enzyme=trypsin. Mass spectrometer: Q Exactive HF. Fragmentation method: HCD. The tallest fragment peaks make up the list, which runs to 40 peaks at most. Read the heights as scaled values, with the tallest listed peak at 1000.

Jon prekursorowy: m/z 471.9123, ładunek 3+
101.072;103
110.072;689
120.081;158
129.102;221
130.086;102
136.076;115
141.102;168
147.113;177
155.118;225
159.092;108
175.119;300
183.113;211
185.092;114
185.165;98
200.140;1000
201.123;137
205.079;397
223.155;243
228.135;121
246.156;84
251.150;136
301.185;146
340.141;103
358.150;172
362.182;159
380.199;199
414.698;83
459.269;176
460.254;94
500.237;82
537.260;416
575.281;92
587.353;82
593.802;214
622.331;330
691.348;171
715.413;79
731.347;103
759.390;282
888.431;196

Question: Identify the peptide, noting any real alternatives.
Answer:
#1 NIIGQEHYNVAR - 99%

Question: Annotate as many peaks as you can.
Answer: 101.07 -> imm. Q | 110.07 -> imm. H | 136.08 -> imm. Y | 175.12 -> y1 | 200.14 -> a2 | 228.14 -> b2 | 246.16 -> y2 | 380.20 -> y6^2 | 459.27 -> y4 | 500.24 -> y8-17^2 | 537.26 -> y9^2 | 593.80 -> y10^2 | 622.33 -> y5 | 759.39 -> y6 | 888.43 -> y7

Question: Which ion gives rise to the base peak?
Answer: Peak m/z 200.140 -> a2: the first 2 residues (NI), charge 1+, minus CO.

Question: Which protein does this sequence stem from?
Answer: ATP synthase subunit beta, mitochondrial (ATPsynbeta, Q05825), residues 388 to 399 (other genes whose proteins hold it: 1).

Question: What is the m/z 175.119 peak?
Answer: The signal at m/z 175.119 corresponds to y1, namely the last residue (R), charge 1+.

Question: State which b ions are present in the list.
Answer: b2.